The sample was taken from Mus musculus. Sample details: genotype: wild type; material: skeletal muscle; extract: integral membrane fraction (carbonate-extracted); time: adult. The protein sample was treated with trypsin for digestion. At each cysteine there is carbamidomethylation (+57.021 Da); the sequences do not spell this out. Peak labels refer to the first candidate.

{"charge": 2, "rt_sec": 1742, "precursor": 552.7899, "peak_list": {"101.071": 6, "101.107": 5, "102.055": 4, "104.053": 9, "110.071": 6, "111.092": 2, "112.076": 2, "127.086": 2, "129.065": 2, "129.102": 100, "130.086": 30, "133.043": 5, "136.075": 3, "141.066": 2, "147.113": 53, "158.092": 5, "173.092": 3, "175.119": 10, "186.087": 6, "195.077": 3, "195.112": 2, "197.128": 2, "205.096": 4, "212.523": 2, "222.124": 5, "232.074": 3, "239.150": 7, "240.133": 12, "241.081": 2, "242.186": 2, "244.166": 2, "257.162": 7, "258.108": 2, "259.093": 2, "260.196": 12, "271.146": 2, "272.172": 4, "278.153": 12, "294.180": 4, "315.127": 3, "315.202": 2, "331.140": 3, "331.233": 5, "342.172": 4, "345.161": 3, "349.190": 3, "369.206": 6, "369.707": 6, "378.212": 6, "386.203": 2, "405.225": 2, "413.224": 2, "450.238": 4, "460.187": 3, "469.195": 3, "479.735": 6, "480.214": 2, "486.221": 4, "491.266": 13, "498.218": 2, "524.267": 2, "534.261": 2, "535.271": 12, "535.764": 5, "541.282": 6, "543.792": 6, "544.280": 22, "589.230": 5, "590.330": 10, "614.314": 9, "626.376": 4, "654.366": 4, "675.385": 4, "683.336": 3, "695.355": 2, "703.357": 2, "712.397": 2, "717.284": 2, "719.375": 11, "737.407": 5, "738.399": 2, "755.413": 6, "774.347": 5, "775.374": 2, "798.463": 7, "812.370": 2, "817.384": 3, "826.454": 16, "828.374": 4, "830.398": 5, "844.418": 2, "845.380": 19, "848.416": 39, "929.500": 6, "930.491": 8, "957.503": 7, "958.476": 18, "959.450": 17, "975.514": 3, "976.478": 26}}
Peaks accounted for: y(1)+ +K 147.11, y(2)+ +I 260.20, y(3)+ +A 331.23, y(4)+ +C 491.27, y(5)+ +V 590.33, y(6)+ +E 719.38, y(7)+ +E 848.42, y(8)+ +Q 976.48, b(2)+ +KQ 257.16, b(3)+ +E 386.20, b(5)+ +EV 614.31, b(6)+ +C 774.35, b(7)+ +A 845.38, b(8)++ +I 479.74, y(1)-H2O+ 129.10, y(1)-NH3+ 130.09, y(2)-H2O+ 242.19, y(7)-H2O+ 830.40, y(8)-NH3+ 959.45, b(2)-H2O+ 239.15, b(2)-NH3+ 240.13, b(4)-NH3+ 498.22, a(1)+ 101.11, a(7)+ 817.38, precursor-NH3++ 544.28, internal CA 232.07, internal EE-H2O 241.08, internal QE 258.11, internal EE 259.09, internal VCA 331.14, internal CAI 345.16, internal EVCA 460.19, internal QEEV 486.22, Q immonium 101.07, E immonium 102.06, C(cam) immonium 133.04
Best hit: KQEEVCAIK
Chance of being right: 99%
Alternatives: none
PTMs: only the fixed ones; Calculated mass: 1103.5645 Da; Precursor error: +0.7 ppm; Bonds covered: 8 of 8; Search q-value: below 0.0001; From protein: Sodium channel protein type 4 subunit alpha (Scn4a, Q9ER60); Location: 1719-1727; Organism: Mus musculus; Precursor neutral mass: 1103.565 Da; Order taken from the database: none